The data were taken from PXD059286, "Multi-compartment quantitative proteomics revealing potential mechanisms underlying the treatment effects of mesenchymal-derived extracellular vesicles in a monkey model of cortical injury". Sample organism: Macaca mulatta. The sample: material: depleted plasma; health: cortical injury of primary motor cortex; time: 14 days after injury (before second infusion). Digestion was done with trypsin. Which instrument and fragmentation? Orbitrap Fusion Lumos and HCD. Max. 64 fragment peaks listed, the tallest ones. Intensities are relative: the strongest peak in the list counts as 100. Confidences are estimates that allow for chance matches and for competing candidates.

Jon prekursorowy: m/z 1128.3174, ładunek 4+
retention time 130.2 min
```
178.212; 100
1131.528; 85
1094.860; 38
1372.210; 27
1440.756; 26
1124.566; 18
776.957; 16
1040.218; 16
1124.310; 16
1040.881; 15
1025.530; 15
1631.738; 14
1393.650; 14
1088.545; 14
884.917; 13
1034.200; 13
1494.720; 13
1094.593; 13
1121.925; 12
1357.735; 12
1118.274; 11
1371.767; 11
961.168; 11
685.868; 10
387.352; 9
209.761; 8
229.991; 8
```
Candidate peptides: {"C(cam)RWGAAPYQGRPTPLQLPLGFLYVHHTYVPAPPC(cam)TDFAR": "weak, 60%"}
Observed mass: 4509.240 Da
Fragment matches:
* 1131.53 = y10
* 1393.65 = y12
* 1494.72 = y13
* 884.92 = y15^2
* 1121.93 = y29^3
* 1025.53 = b18^2